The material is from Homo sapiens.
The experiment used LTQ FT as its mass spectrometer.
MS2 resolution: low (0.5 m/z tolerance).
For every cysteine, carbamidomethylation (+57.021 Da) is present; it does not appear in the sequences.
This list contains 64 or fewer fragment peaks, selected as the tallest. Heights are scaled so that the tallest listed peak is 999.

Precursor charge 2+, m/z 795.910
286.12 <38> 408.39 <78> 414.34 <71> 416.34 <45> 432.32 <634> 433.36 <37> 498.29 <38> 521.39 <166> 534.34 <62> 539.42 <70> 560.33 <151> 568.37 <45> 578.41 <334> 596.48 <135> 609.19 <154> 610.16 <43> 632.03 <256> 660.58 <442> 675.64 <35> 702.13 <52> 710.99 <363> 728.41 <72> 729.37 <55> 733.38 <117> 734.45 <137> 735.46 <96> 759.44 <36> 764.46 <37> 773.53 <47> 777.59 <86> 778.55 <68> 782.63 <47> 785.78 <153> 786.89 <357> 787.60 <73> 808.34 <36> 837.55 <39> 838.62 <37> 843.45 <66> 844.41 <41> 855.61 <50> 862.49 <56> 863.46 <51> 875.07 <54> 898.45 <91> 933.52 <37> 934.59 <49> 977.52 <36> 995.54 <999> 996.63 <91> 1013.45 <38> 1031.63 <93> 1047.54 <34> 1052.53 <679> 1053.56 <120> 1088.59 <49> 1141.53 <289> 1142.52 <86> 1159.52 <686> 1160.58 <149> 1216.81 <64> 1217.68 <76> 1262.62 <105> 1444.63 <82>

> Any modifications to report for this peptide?
Yes (oxidation on P9 and oxidation on P15).

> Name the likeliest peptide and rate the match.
{"GLTGPIGPP(ox)GPAGAP(ox)GDK": "high"}

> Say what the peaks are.
995.54	y11
1159.52	b14
1052.53	y12
432.32	y4
660.58	y15++
710.99	y16++
786.89	parent-H2O++
578.41	b7-H2O
1141.53	b14-H2O
632.03	y14++
521.39	b6-H2O
560.33	y6
1160.58	b14 M+1
596.48	b7
1053.56	y12 M+1
1262.62	y14
1031.63	b12
898.45	y10
996.63	y11 M+1
1142.52	b14-H2O M+1
1444.63	b17
408.39	b5-H2O
728.41	y8
414.34	y4-H2O
539.42	b6
1088.59	b13
568.37	a7
498.29	y11++
433.36	y4 M+1
977.52	y11-H2O

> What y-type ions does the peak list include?
y4, y6, y8, y10, y11, y12, y14, y15 and y16.

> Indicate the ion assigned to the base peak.
m/z 995.54 is assigned as y11, that is, the last 11 residues (PPGPAGAPGDK), charge 1+.

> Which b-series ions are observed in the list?
b6, b7, b12, b13, b14 and b17.

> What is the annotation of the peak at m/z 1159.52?
mz=1159.52; ion=b14; description=the first 14 residues (GLTGPIGPPGPAGA), charge 1+